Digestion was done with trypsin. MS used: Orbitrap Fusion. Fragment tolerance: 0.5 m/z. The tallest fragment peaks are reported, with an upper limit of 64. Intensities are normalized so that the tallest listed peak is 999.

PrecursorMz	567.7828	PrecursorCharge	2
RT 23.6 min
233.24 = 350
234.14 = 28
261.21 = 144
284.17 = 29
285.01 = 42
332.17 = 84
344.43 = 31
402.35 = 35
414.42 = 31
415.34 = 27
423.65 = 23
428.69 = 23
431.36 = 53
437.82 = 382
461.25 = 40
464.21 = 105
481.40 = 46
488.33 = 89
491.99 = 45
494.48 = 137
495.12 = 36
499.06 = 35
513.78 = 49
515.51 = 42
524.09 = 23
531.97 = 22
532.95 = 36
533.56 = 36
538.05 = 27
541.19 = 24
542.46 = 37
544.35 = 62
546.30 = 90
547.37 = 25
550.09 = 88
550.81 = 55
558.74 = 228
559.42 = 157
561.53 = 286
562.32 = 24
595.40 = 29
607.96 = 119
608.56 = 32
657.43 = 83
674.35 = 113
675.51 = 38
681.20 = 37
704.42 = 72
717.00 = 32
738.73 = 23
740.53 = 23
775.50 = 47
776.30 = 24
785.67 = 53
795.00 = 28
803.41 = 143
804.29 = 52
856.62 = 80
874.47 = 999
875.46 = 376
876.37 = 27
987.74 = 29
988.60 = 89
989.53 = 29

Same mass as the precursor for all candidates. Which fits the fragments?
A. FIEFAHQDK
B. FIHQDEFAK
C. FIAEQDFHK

C = FIAEQDFHK.

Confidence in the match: 99%
Peak identities:
233.24  a2+
261.21  b2+
284.17  y2+
332.17  b3+
431.36  y3+
437.82  y7++
461.25  b4+
494.48  y8++
546.30  y4+
547.37  y4+ M+1
558.74  prec-H2O++
657.43  y5-NH3+
674.35  y5+
675.51  y5+ M+1
704.42  b6+
803.41  y6+
804.29  y6+ M+1
874.47  y7+
875.46  y7+ M+1
988.60  b8+
989.53  b8+ M+1